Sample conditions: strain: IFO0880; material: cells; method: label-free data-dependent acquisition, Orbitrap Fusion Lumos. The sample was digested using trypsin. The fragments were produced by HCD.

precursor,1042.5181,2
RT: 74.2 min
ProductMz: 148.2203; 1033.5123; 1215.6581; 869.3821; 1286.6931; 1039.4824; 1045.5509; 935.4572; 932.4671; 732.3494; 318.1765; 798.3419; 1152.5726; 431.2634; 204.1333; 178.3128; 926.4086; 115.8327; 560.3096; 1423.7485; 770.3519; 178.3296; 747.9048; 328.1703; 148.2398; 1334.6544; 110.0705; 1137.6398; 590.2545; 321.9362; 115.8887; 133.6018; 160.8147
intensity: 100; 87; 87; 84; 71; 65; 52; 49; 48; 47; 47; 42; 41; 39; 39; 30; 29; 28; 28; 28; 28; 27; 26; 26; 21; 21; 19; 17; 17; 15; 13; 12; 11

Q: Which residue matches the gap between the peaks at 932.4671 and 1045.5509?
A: Taking the difference yields 113.0838, in agreement with leucine or isoleucine (L/I), residue mass 113.0841.

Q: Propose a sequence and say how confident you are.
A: LTMEDAHAGILSLGDELNGK [99%]

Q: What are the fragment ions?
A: 110.0705 [imm(H)], 204.1333 [y2], 318.1765 [y3], 328.1703 [b3-H2O], 431.2634 [y4], 560.3096 [y5], 590.2545 [b5], 732.3494 [y7], 747.9048 [y15++], 770.3519 [a7], 798.3419 [b7], 869.3821 [b8], 926.4086 [b9], 932.4671 [y9], 935.4572 [y18++], 1033.5123 [p-H2O++], 1039.4824 [b10], 1045.5509 [y10], 1152.5726 [b11], 1215.6581 [y12], 1286.6931 [y13], 1334.6544 [b13-H2O], 1423.7485 [y14]

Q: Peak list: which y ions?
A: y2, y3, y4, y5, y7, y9, y10, y12, y13, y14, y15 and y18.

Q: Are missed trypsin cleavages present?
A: None.

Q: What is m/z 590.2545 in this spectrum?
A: m/z 590.2545 is b5: the first 5 residues (LTMED), charge 1+.